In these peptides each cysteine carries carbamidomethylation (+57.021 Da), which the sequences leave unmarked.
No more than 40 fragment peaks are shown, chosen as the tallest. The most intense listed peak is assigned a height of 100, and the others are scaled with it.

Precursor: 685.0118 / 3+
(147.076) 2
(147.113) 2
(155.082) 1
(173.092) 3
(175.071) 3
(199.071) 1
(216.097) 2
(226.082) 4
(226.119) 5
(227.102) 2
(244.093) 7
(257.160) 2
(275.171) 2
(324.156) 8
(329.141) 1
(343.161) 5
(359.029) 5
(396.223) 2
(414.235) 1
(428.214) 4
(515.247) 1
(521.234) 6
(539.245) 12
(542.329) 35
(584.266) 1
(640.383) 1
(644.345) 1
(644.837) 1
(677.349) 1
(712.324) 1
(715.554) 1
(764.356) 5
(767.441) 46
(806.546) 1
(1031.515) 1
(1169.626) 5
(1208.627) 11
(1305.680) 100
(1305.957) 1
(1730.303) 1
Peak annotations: 147.113 -> y1 | 275.171 -> y2 | 542.329 -> y5 | 767.441 -> y7 | 1208.627 -> y11 | 1305.680 -> y12 | 175.071 -> b2 | 257.160 -> y2-H2O | 644.837 -> y12-NH3(2+) | 244.093 -> b3-H2O | 343.161 -> b4-H2O | 515.247 -> b6-H2O | 147.076 -> a2 | 155.082 -> internal PG | 173.092 -> internal TA | 216.097 -> internal SQ | 226.119 -> internal QP | 227.102 -> internal PE | 324.156 -> internal PPE | 396.223 -> internal QPGL | 539.245 -> internal PPESQ
Top hit: SSSVTASQPPESQPQPGLQK [90%]
Modifications: none
Error: +0.6 ppm
Share of listed intensity explained: 85%
Backbone bonds with an ion: 7 of 19
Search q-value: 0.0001
Protein: Protein PRRC2B (Prrc2b, Q7TPM1)
Residues: 98-117
Precursor neutral mass: 2052.014 Da
Order not fixed by the main ion series: S3-Q8, P10-Q13, P14-Q15, P16-L18

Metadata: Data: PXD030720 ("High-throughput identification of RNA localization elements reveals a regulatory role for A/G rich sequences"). In terms of species, the sample is from Mus musculus. The sample: material: RNA pull-down eluate from differentiated neuronal cell lysate; extract: desthiobiotinylated RNA affinity purification. Enzymatic digestion was performed using trypsin. The spectra were recorded on Q Exactive HF. Where isotope peaks gave a fragment's charge, it was converted to its singly charged m/z.